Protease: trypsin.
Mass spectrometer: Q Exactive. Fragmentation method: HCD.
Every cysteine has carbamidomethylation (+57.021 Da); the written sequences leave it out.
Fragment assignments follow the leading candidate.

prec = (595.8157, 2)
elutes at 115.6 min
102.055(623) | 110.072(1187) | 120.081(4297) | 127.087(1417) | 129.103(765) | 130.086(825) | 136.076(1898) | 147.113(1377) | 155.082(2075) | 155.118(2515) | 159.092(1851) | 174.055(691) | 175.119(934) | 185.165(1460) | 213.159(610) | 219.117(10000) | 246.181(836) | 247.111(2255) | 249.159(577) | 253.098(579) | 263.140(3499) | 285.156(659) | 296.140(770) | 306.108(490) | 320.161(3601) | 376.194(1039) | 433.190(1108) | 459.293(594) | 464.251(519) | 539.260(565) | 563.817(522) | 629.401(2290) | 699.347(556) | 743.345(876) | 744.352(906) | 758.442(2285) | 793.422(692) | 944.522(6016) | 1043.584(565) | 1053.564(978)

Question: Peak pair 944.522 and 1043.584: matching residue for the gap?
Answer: The gap equals 99.062 and corresponds to valine (V), which has a residue mass of 99.068.

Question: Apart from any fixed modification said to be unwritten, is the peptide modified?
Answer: Yes, it carries oxidation on M1.

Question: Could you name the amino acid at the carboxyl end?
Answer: That is lysine (K).

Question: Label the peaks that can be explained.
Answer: {"147.11": "y1 +K", "246.18": "y2 +V", "459.29": "y4 +NV", "629.40": "y6 +GL", "758.44": "y7 +E", "944.52": "y8 +W", "1043.58": "y9 +V", "247.11": "b2 +M[Oxidation]V", "433.19": "b3 +W", "129.10": "y1-H2O", "130.09": "y1-NH3", "464.25": "y8-NH3^2", "219.12": "a2", "563.82": "precursor-CH4SO^2", "285.16": "GLN internal", "102.06": "imm(E)", "159.09": "imm(W)"}

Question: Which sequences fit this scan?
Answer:
#1 M[Oxidation]VWEGLNVVK (confidence 0.99)

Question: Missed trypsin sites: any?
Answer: Missed sites: 0.

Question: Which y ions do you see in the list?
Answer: y1, y2, y4, y6, y7, y8 and y9.

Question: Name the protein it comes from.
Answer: Nucleoside diphosphate kinase (awd, P08879, Drosophila melanogaster), residues 77 to 86 (not unique: other genes encoding it, 23).

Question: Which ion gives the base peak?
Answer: That peak, m/z 219.117, is a2: the first 2 residues (MV), charge 1+, minus CO.